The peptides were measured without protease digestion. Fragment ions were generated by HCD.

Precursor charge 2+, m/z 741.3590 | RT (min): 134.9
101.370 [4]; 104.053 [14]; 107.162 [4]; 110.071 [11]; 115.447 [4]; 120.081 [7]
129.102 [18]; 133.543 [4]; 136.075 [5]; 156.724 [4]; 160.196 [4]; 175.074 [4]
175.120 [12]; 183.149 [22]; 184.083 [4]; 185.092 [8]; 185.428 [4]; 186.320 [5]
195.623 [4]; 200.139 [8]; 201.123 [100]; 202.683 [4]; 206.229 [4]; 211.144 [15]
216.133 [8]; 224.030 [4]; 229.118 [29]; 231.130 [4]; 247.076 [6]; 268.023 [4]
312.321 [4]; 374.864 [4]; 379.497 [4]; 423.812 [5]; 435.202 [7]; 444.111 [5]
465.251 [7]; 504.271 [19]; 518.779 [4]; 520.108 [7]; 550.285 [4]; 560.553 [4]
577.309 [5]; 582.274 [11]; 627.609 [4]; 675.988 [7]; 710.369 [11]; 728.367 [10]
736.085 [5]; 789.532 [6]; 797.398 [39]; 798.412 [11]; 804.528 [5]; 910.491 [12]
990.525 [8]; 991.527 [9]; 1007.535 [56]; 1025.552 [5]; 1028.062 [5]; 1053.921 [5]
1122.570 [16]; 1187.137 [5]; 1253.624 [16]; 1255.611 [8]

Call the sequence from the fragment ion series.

The precursor ion at m/z 741.3590 carries charge 2+, so its neutral mass is 1480.703 Da.

y-ion ladder, read starting at the C-terminus, from H2O plus a proton (19.018):
y1 175.120: +156.102 = R
y3 435.202: +260.082 = possibly E + M
y4 582.274: +147.072 = F
y5 710.369: +128.095 = K
y6 797.398: +87.029 = S
y7 910.491: +113.093 = L/I
y8 1007.535: +97.044 = P
y9 1122.570: +115.035 = D
y10 1253.624: +131.054 = M
Between the last y ion and the whole peptide (MH+): 228.09 = possibly M + P, or N + N

Putting the steps together: [228.09]MDPLSKF[260.082]R. This is not a full sequence. Any L could be I.

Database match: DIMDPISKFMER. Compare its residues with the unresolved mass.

Gap 228.09 -> DI (228.111)
Gap 260.082 -> ME (260.083)
Calculated mass 1480.705 Da; observed 1480.703 Da.

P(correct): 99%
Explained peaks: 201.123 is a2; 1007.535 is y8; 797.398 is y6; 229.118 is b2; 183.149 is PI-CO internal; 504.271 is y8^2+; 1122.570 is y9; 1253.624 is y10; 211.144 is PI internal; 104.053 is immonium M; 910.491 is y7; 175.120 is y1; 582.274 is y4; 710.369 is y5; 991.527 is y8-NH3 13C; 216.133 is SK internal; 990.525 is y8-NH3; 120.081 is immonium F; 435.202 is y3; 247.076 is MD internal